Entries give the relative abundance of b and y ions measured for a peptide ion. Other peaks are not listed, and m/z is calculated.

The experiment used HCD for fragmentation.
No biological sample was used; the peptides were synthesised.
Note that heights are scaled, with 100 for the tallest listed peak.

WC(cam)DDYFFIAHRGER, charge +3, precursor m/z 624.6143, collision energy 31
175.119 / 10.00 <y1>
347.117 / 6.00 <b2>
361.183 / 3.00 <y3>
363.194 / 8.00 <y6++>
419.736 / 7.00 <y7++>
493.270 / 21.00 <y8++>
517.284 / 3.00 <y4>
566.804 / 37.99 <y9++>
648.336 / 47.00 <y10++>
705.849 / 38.99 <y11++>
763.363 / 100.00 <y12++>
843.378 / 93.02 <y13++>

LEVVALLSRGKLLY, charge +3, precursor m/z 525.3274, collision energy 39
182.081 / 22.00 <y1>
243.134 / 100.00 <b2>
295.165 / 21.00 <y2>
342.202 / 9.00 <b3>
475.295 / 5.00 <y8++>
531.837 / 7.00 <y9++>
567.356 / 16.00 <y10++>
583.866 / 3.00 <b11++>
593.366 / 2.00 <y5>
616.890 / 10.00 <y11++>
640.408 / 2.00 <b12++>
666.424 / 5.00 <y12++>
730.945 / 1.00 <y13++>
749.467 / 4.00 <y6>
836.499 / 24.00 <y7>
949.583 / 25.00 <y8>
1062.667 / 18.99 <y9>
1133.704 / 37.99 <y10>
1166.726 / 2.00 <b11>
1232.772 / 8.00 <y11>

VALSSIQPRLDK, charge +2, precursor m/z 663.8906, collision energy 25
147.113 / 29.17 <y1>
171.113 / 37.50 <b2>
284.197 / 16.66 <b3>
371.229 / 12.50 <b4>
458.261 / 8.33 <b5>
478.780 / 8.33 <y8++>
522.296 / 29.17 <y9++>
571.345 / 8.33 <b6>
578.838 / 100.00 <y10++>
614.356 / 41.67 <y11++>
628.378 / 70.85 <y5>
699.404 / 8.33 <b7>
756.436 / 45.83 <y6>
869.520 / 20.84 <y7>
956.552 / 41.67 <y8>
1043.584 / 58.35 <y9>
1156.668 / 20.84 <y10>

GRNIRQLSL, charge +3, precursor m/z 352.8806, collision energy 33
132.102 / 41.99 <y1>
214.130 / 6.00 <b2>
219.134 / 8.00 <y2>
299.183 / 98.00 <b5++>
328.173 / 13.00 <b3>
363.212 / 100.00 <b6++>
419.754 / 20.00 <b7++>
441.257 / 14.00 <b4>
463.270 / 14.00 <b8++>
597.358 / 10.00 <b5>
725.417 / 3.00 <b6>

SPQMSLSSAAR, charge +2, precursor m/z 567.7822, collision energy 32
175.119 / 9.00 <y1>
185.092 / 20.00 <b2>
246.156 / 3.00 <y2>
313.151 / 18.99 <b3>
317.193 / 4.00 <y3>
404.225 / 14.00 <y4>
444.191 / 9.00 <b4>
475.740 / 2.00 <y9++>
491.257 / 45.00 <y5>
524.266 / 33.01 <y10++>
531.223 / 3.00 <b5>
604.341 / 28.00 <y6>
691.373 / 100.00 <y7>
822.414 / 93.02 <y8>
950.472 / 49.00 <y9>
960.445 / 1.00 <b10>

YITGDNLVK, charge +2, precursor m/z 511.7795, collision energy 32
147.113 / 6.00 <y1>
246.181 / 5.00 <y2>
277.155 / 14.00 <b2>
359.265 / 2.00 <y3>
373.706 / 1.00 <y7++>
378.202 / 2.00 <b3>
473.308 / 7.00 <y4>
588.335 / 2.00 <y5>
645.357 / 14.00 <y6>
746.404 / 100.00 <y7>
859.488 / 10.00 <y8>

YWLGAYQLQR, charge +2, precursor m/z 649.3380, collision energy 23
175.119 / 4.00 <y1>
303.178 / 5.00 <y2>
350.150 / 81.98 <b2>
416.262 / 6.00 <y3>
463.234 / 18.99 <b3>
474.767 / 12.00 <y8++>
520.255 / 4.00 <b4>
544.320 / 8.00 <y4>
567.806 / 10.00 <y9++>
591.293 / 6.00 <b5>
707.383 / 23.00 <y5>
754.356 / 4.00 <b6>
778.421 / 10.00 <y6>
835.442 / 81.01 <y7>
948.526 / 100.00 <y8>
995.499 / 1.00 <b8>
1123.557 / 1.00 <b9>
1134.605 / 2.00 <y9>

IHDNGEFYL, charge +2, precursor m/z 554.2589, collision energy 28
132.102 / 27.00 <y1>
251.150 / 5.00 <b2>
295.165 / 34.01 <y2>
333.646 / 2.00 <b6++>
366.177 / 3.00 <b3>
407.180 / 3.00 <b7++>
480.220 / 3.00 <b4>
537.242 / 3.00 <b5>
666.284 / 43.99 <b6>
813.353 / 100.00 <b7>
976.416 / 29.00 <b8>

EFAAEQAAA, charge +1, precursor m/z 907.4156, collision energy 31
161.092 / 18.07 <y2>
277.118 / 47.00 <b2>
348.155 / 100.00 <b3>
360.188 / 18.07 <y4>
419.193 / 66.26 <b4>
489.230 / 8.44 <y5>
548.235 / 39.77 <b5>
676.294 / 22.89 <b6>
747.331 / 43.38 <b7>

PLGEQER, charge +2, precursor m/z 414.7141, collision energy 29
175.119 / 11.00 <y1>
211.144 / 10.00 <b2>
268.166 / 2.00 <b3>
304.162 / 2.00 <y2>
432.220 / 7.00 <y3>
561.263 / 4.00 <y4>
618.284 / 100.00 <y5>
731.368 / 62.01 <y6>

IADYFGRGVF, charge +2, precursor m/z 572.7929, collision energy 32
166.086 / 20.00 <y1>
185.128 / 30.00 <b2>
300.155 / 26.00 <b3>
490.253 / 3.00 <b9++>
535.299 / 32.01 <y5>
682.367 / 49.00 <y6>
845.430 / 50.00 <y7>
880.431 / 6.00 <b8>
960.457 / 100.00 <y8>
979.500 / 6.00 <b9>
1031.495 / 64.99 <y9>

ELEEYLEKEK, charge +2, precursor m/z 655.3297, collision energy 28
147.113 / 25.00 <y1>
243.134 / 42.99 <b2>
276.155 / 18.99 <y2>
372.177 / 23.00 <b3>
404.250 / 35.01 <y3>
469.745 / 12.00 <y7++>
501.219 / 10.00 <b4>
533.293 / 37.99 <y4>
534.266 / 43.99 <y8++>
590.808 / 41.99 <y9++>
664.282 / 11.00 <b5>
777.367 / 4.00 <b6>
809.440 / 81.98 <y6>
906.409 / 6.00 <b7>
938.483 / 77.00 <y7>
1034.504 / 2.00 <b8>
1067.526 / 100.00 <y8>
1163.547 / 15.00 <b9>
1180.610 / 2.00 <y9>